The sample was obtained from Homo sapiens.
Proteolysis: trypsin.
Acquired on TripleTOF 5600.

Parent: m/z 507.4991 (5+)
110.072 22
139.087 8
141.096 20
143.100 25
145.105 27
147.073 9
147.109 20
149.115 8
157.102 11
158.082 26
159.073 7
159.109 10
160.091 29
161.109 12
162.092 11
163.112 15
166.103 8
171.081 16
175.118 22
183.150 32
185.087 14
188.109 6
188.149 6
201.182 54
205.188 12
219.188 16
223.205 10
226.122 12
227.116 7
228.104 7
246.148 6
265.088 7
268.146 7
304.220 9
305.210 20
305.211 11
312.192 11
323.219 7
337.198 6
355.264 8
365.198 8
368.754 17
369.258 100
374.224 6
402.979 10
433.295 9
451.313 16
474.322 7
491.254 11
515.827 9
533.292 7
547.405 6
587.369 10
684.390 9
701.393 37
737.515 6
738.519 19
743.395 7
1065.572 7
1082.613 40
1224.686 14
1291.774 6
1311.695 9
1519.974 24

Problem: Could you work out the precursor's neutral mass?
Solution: Multiplying (m/z − 1.00728) by 5 gives a neutral mass of 2532.459 Da.

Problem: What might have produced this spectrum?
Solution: [iTRAQ8plex]-K[iTRAQ8plex]PLTSSSAAPQRPISTQR
Conf.: 99%

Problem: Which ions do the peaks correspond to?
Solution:
- b1^2, 369.258
- y9, 1082.613
- y6, 701.393
- y1, 175.118
- y11, 1224.686
- intact tag, 305.211
- int. PLT, 312.192
- y4, 491.254
- y12, 1311.695
- b3^2, 474.322
- y14^2, 743.395
- y9-NH3^2, 533.292
- y9-NH3, 1065.572
- b1, 737.515
- b7-H2O, 1291.774

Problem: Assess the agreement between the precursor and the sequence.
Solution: Theoretical m/z = 507.4992, thus error = -0.2 ppm.

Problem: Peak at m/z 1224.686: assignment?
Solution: m/z 1224.686 is labelled y11, which refers to the last 11 residues (AAPQRPISTQR), charge 1+.

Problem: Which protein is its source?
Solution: Microtubule-associated protein RP/EB family member 1 (MAPRE1, Q15691), residues 151 to 168.